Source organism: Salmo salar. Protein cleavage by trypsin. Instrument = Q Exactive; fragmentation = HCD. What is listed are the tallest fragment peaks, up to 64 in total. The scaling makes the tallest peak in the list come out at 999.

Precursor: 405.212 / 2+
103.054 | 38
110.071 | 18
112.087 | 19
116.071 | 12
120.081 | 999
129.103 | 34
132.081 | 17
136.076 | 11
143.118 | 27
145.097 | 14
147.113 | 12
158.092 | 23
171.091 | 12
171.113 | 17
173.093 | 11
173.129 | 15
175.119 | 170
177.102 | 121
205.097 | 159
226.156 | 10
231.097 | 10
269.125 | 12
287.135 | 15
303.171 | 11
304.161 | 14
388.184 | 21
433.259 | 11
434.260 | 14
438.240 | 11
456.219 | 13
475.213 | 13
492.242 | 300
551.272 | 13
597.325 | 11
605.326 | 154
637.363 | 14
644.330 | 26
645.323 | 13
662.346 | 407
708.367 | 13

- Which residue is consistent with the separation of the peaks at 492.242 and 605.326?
  The residue mass of leucine or isoleucine (L/I) is 113.084, which matches the gap of 113.084.

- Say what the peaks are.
  y1 175.119
y2 304.161
y4 492.242
y5 605.326
y6 662.346
b2 205.097
y1-17 158.092
y2-17 287.135
y3-17 388.184
y4-17 475.213
y6-17 645.323
a2 177.102
internal-GL-28 143.118
internal-GL 171.113
internal-TE 231.097
Imm-R-17 112.087
Imm-F 120.081

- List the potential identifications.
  {"FGLSTER": "very strong, 99%"}

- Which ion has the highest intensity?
  m/z 120.081: Imm-F, the immonium ion of phenylalanine.

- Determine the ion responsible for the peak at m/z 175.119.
  That peak, m/z 175.119, is y1: the last residue (R), charge 1+.

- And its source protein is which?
  Glutathione S-transferase A (GSTA, B9EM96), residues 182 to 188.

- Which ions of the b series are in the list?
  b2.